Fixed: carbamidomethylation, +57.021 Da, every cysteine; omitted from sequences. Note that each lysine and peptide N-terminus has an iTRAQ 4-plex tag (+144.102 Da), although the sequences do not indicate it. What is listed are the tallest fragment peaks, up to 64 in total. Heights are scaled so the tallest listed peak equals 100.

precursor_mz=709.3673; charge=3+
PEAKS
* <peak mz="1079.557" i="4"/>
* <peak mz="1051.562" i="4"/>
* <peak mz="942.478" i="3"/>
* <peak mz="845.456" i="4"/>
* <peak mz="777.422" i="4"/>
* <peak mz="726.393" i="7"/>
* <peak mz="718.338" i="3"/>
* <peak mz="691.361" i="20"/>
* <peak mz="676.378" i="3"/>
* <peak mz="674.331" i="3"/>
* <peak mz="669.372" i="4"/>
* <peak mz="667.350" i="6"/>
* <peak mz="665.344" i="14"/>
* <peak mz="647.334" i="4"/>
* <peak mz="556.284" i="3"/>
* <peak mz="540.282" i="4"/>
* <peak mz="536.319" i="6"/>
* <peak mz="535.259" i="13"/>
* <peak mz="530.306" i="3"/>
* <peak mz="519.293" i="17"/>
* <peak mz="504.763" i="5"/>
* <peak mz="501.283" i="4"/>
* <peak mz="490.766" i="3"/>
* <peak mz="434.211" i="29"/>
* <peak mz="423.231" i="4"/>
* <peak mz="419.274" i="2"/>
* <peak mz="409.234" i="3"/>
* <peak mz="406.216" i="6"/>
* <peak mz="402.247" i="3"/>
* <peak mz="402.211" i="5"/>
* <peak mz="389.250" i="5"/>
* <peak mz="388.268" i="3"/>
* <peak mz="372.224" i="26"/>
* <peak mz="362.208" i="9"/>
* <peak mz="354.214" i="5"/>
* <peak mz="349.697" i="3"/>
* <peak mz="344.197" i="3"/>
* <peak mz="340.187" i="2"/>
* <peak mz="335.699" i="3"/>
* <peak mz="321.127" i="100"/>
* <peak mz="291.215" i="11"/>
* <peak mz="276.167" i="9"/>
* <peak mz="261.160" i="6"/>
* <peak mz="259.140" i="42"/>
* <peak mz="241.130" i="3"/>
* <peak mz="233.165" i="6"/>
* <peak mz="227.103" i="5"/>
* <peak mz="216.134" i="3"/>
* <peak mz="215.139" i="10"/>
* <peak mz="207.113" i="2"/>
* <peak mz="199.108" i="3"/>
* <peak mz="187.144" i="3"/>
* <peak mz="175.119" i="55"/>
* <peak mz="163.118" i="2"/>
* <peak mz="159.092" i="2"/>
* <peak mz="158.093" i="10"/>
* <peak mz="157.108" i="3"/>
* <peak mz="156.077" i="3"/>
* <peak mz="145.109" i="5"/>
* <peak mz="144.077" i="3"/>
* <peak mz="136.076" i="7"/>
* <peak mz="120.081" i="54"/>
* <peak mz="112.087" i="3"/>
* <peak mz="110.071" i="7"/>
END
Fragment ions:
291.215 → y1 +K
419.274 → y2 +Q
676.378 → y4 +EQ
777.422 → y5 +T
402.211 → b2 +QE
556.284 → b4 +PG
669.372 → b5 +L
726.393 → b6 +G
402.247 → y2-NH3
530.306 → y3-NH3
942.478 → b8-H2O
120.081 → immonium F
145.109 → tag ion
Putative peptide: QEPGLGFSFELTEQQK [high]
Modified residues: only the fixed ones; Error: -6.3 ppm; Share of listed intensity explained: 18%; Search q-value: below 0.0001; Protein match: Medium-chain specific acyl-CoA dehydrogenase, mitochondrial (Acadm, P45952); Taxon: Mus musculus; Observed mass: 2125.080 Da; Residues the ladder does not order: Q1-E2, P3-G4, F7-L11, E13-Q14

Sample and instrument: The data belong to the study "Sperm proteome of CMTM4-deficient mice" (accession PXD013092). Sample: Mus musculus. Sample details: material: sperm; itraq mix: Cmtm4 knockout and wild type. Digestion: trypsin. The peptides were measured on Q Exactive.